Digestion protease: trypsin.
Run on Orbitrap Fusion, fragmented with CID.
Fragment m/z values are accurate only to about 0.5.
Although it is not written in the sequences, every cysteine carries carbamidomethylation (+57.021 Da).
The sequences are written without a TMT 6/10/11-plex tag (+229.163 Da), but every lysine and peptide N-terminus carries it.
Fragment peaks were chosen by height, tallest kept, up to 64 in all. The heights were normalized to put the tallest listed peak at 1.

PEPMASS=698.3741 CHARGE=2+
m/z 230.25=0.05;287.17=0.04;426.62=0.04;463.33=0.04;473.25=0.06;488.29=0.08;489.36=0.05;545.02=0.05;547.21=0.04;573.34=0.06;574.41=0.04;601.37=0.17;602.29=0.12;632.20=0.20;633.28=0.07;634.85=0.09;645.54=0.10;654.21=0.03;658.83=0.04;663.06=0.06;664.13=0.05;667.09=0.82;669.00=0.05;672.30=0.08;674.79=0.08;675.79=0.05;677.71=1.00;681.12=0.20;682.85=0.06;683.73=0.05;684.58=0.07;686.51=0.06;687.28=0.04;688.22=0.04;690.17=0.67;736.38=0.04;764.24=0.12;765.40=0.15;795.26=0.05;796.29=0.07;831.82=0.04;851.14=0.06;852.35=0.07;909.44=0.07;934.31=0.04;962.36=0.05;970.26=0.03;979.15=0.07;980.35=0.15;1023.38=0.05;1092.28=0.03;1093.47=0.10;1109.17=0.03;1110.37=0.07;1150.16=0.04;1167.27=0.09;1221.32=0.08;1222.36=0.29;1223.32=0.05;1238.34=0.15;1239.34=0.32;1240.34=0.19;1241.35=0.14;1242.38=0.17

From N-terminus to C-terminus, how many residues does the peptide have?
Residue count: 10.

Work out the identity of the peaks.
545.02: y4
632.20: y5
795.26: y6
488.29: b3
601.37: b4
764.24: b5
851.14: b6
962.36: b7-17
573.34: a4
690.17: prec-17(2+)
633.28: y5 M+1

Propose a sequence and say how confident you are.
* GSNLYSQLER: high

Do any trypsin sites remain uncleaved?
Count: 0.

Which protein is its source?
TBC1 domain family member 19 (TBC1D19, Q8N5T2), residues 21 to 30.